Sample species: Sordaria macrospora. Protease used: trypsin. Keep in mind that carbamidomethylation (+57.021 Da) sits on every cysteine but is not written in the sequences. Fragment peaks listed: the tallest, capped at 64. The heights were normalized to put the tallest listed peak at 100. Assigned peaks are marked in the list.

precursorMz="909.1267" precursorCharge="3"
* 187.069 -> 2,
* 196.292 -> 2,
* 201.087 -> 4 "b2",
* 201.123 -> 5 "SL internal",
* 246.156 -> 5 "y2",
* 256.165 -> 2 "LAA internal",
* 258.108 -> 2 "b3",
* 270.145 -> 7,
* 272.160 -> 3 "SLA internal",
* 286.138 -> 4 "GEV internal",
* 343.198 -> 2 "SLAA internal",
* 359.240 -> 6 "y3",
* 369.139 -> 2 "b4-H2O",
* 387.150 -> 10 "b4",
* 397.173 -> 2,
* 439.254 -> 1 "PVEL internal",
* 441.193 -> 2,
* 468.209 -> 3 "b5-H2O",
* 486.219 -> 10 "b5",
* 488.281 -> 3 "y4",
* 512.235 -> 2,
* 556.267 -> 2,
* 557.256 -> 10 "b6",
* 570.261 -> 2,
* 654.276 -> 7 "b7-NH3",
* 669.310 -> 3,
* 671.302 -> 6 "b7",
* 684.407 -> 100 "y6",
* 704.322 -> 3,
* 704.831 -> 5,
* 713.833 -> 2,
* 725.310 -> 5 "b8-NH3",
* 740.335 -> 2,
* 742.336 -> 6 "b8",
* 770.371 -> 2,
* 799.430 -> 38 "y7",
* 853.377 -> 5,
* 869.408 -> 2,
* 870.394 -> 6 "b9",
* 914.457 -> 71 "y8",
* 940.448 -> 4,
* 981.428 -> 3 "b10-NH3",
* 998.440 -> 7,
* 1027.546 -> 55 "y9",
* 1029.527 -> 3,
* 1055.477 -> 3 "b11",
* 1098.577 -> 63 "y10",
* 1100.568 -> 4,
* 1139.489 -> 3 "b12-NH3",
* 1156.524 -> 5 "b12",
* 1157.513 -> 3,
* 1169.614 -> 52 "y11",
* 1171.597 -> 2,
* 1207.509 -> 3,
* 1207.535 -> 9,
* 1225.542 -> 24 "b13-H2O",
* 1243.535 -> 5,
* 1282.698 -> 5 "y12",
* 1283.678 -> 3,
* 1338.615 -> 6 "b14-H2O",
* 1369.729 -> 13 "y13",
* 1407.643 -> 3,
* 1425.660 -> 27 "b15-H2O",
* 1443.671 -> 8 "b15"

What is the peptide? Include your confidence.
{"AEGEVANAQQGTSLSLAAIDDPVELAR": "very strong, 99%"}

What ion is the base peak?
The ion at m/z 684.407 is y6, corresponding to the last 6 residues (PVELAR), charge 1+.